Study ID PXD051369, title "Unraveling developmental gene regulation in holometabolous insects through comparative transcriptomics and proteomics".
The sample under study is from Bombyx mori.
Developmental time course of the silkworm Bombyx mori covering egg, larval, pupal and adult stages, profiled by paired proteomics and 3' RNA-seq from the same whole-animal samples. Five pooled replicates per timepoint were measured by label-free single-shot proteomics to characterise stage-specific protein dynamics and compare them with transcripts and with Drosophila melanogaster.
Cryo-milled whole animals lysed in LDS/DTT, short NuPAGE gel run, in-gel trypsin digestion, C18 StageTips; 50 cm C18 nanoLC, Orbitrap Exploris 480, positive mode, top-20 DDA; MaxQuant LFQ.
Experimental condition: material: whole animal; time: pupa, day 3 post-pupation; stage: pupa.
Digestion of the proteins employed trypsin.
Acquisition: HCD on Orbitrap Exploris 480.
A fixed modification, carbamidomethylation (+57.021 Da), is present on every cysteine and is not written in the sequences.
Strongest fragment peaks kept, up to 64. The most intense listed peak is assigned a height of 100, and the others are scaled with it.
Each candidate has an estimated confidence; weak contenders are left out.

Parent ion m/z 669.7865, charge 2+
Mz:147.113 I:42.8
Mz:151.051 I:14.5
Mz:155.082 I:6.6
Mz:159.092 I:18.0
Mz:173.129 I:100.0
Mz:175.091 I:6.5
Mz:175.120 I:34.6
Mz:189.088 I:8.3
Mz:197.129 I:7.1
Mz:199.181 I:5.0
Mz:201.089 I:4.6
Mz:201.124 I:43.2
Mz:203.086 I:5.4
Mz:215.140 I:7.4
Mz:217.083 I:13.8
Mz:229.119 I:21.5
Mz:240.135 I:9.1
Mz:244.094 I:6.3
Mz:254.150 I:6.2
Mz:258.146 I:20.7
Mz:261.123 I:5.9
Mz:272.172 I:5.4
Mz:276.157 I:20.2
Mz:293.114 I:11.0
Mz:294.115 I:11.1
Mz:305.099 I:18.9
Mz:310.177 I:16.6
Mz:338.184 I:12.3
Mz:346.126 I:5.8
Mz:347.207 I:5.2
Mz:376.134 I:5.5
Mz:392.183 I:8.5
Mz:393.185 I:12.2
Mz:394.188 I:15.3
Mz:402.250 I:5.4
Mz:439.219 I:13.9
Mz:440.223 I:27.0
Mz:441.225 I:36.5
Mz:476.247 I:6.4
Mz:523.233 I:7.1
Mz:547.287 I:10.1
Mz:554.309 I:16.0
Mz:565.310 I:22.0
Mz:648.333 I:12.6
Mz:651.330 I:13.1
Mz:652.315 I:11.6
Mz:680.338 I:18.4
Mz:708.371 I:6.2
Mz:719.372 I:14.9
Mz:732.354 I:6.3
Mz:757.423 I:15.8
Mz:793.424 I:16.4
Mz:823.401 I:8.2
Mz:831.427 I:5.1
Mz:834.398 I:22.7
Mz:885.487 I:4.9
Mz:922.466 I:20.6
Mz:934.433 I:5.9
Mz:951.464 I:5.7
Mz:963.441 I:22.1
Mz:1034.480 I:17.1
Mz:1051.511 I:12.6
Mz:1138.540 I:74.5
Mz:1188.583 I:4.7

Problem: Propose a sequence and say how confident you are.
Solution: (+42.01)-MMAEDATAEATR, probability 0.99

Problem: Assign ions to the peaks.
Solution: 175.12 y1, 834.40 y8, 963.44 y9, 305.10 b2, 1034.48 y10, 719.37 y7, 648.33 y6, 547.29 y5, 476.25 y4, 376.13 b3, 347.21 y3

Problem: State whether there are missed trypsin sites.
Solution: No, none.

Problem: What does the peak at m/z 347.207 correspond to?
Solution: Peak at m/z 347.207, assigned y3: the last 3 residues (ATR), charge 1+.

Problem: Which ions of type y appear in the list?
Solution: y1, y3, y4, y5, y6, y7, y8, y9 and y10.

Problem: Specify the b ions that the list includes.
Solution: b2 and b3.